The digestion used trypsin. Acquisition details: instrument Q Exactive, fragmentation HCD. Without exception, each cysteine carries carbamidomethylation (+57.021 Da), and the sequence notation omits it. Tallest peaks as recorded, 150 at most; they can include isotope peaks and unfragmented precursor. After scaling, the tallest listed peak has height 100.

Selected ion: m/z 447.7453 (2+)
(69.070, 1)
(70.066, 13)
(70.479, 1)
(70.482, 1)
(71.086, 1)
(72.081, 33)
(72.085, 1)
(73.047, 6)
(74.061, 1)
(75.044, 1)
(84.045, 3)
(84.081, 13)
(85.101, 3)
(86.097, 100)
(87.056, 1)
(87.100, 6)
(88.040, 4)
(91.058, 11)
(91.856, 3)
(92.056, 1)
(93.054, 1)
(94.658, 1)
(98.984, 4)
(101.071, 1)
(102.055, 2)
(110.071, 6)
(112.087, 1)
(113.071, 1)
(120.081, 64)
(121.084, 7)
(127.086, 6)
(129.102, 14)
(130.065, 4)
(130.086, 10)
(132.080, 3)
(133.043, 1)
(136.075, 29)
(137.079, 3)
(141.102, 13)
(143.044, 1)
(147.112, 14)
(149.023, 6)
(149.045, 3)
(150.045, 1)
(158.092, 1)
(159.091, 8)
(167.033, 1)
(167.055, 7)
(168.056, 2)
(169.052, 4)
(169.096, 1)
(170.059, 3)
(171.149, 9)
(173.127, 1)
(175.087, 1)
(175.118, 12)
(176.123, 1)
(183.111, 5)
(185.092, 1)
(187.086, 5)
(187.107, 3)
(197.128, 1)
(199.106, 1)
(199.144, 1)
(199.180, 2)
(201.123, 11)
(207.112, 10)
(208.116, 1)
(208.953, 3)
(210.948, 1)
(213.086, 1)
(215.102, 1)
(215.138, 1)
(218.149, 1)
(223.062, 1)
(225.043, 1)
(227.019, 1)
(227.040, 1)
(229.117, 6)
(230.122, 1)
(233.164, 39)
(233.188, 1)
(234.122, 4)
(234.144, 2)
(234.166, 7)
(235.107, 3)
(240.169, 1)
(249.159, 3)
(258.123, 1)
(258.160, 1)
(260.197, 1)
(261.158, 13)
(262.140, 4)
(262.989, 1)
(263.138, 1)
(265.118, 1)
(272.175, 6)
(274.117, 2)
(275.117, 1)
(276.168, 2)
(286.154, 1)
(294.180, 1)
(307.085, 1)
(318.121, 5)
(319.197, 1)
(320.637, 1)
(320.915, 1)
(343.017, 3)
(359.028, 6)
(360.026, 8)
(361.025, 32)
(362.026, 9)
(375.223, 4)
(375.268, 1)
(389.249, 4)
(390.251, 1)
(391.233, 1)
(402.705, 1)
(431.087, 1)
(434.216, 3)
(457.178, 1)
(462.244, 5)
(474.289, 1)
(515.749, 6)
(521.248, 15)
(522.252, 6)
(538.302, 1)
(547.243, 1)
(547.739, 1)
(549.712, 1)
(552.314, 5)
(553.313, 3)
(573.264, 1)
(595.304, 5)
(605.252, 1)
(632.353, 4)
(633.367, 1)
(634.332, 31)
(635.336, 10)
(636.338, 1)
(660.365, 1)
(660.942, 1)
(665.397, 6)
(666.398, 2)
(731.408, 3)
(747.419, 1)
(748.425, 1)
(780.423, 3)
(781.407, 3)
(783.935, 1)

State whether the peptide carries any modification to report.
No modification to report.

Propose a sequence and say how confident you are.
1) FLLSVCR, 95%

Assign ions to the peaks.
| m/z | ion |
|---|---|
| 175.118 | y1 |
| 434.216 | y3 |
| 521.248 | y4 |
| 634.332 | y5 |
| 747.419 | y6 |
| 261.158 | b2 |
| 158.092 | y1-17 |
| 318.121 | y2-17 |
| 233.164 | a2 |
| 169.096 | int. SV-18 |
| 173.127 | int. LS-28 |
| 183.111 | int. LS-18 |
| 187.107 | int. SV |
| 201.123 | int. LS |
| 72.081 | imm V |
| 86.097 | imm L/I |
| 112.087 | imm R-17 |
| 120.081 | imm F |
| 133.043 | imm C(cam) |
| 87.100 | imm L/I 13C |
| 121.084 | imm F 13C |
| 176.123 | y1 13C |
| 522.252 | y4 13C |
| 635.336 | y5 13C |
| 636.338 | y5 13C2 |
| 748.425 | y6 13C |

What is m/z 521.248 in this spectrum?
That peak, m/z 521.248, is y4: the last 4 residues (SVCR), charge 1+.